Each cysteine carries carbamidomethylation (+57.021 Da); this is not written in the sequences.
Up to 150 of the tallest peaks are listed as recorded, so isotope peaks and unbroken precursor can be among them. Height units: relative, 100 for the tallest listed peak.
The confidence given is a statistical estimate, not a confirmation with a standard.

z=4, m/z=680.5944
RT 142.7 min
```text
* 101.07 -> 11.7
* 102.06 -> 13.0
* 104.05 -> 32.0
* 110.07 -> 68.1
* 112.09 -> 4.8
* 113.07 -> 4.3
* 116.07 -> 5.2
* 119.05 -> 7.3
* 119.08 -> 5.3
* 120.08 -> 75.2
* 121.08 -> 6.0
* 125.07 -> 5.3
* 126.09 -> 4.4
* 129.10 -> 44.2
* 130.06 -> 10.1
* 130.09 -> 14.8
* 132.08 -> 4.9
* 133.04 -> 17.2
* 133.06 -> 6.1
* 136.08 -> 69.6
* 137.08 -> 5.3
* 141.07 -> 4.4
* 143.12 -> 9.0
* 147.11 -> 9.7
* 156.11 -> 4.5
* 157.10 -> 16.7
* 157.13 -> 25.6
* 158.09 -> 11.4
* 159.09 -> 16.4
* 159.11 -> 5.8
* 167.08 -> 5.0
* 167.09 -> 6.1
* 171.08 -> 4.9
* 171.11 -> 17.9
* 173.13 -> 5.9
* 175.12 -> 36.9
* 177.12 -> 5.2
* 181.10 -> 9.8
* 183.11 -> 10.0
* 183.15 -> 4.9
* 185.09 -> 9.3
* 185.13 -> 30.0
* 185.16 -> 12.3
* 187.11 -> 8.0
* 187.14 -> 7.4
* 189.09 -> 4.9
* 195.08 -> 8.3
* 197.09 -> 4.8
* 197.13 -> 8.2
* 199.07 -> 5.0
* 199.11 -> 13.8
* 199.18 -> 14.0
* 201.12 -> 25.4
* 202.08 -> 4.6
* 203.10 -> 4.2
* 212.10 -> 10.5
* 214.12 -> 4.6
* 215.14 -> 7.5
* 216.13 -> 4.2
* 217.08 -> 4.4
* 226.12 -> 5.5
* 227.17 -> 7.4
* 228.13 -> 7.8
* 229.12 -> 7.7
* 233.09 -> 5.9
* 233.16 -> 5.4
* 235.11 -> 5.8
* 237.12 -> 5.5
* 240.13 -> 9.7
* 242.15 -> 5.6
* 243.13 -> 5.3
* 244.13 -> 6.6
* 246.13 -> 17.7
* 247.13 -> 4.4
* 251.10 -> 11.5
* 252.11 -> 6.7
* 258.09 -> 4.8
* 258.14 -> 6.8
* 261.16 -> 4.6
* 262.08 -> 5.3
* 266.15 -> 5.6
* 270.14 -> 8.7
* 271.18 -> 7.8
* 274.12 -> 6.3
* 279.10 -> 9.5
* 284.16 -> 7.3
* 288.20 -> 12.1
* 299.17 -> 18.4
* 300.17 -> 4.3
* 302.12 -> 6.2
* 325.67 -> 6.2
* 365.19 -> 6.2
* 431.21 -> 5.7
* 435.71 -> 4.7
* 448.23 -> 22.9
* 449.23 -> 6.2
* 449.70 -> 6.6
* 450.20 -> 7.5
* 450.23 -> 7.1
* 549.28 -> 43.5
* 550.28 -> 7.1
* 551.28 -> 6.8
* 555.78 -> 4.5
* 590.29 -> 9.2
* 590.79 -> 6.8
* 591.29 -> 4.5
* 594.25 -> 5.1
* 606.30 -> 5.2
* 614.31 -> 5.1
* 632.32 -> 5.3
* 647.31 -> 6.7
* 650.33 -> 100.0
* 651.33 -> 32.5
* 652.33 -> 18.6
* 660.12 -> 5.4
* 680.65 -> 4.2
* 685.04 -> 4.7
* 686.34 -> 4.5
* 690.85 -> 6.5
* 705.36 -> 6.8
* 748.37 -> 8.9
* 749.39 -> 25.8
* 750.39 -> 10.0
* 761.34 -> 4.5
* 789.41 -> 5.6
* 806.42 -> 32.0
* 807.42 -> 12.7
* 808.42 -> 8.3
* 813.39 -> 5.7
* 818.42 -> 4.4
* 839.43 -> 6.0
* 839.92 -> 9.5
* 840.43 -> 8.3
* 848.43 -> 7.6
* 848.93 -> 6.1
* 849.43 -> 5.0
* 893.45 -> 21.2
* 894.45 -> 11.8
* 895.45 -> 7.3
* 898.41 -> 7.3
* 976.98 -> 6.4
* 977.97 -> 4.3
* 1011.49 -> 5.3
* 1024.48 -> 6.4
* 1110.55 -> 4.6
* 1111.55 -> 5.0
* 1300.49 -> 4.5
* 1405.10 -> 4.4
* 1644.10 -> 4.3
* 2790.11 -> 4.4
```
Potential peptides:
* LANPTYGDLNHLVSVTMSGVTTCLR - probable, 90%
Modifications: only the fixed ones | Chemical formula: C116H191N33O38S2 | Monoisotopic mass: 2718.3469 Da | Explained intensity: 63% | Order not shown by the fragments: L1-A2, P4-T16
Assigned peaks:
y(1): 175.12
y(2): 288.20
y(3): 448.23
y(4): 549.28
y(5): 650.33
y(5)²⁺: 325.67
y(6): 749.39
y(7): 806.42
y(8): 893.45
b(2): 185.13
b(3): 299.17
b(16)²⁺: 848.43
y(1)-NH3: 158.09
y(3)-NH3: 431.21
y(5)-H2O: 632.32
b(16)-H2O²⁺: 839.43
b(16)-NH3²⁺: 839.92
b(19)-H2O²⁺: 976.98
a(2): 157.13
a(3): 271.18
int(GV-CO): 129.10
int(GV): 157.10
int(VS-CO): 159.11
int(PT-CO): 171.11
int(VT-CO): 173.13
int(PT-H2O): 181.10
int(VT-H2O): 183.11
int(TT-H2O): 185.09
int(VS): 187.11
int(PT): 199.11
int(VT): 201.12
int(TT): 203.10
int(NP): 212.10
int(SGV-H2O): 226.12
int(LN): 228.13
int(DL): 229.12
int(TM): 233.09
int(GVT-H2O): 240.13
int(SGV): 244.13
int(CL-CO): 246.13
int(NH): 252.11
int(GVT): 258.14
int(TC): 262.08
int(CL): 274.12
int(LNH): 365.19
imm(M): 104.05
imm(H): 110.07
imm(R-NH3): 112.09
imm(C(cam)): 133.04
imm(Y): 136.08
imm(Y) iso1: 137.08
int(CL-CO) iso1: 247.13
b(3) iso1: 300.17
y(3) iso1: 449.23
y(4) iso1: 550.28
y(5) iso1: 651.33
y(5) iso2: 652.33
y(6) iso1: 750.39
y(7) iso1: 807.42
y(7) iso2: 808.42
b(16)-NH3²⁺ iso1: 840.43
b(16)²⁺ iso1: 848.93
b(16)²⁺ iso2: 849.43
y(8) iso1: 894.45
y(8) iso2: 895.45

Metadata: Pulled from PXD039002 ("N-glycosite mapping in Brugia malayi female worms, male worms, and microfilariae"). Sample species: Brugia malayi. The protease used was trypsin. For these measurements the instrument was Q Exactive and fragmentation was done by HCD.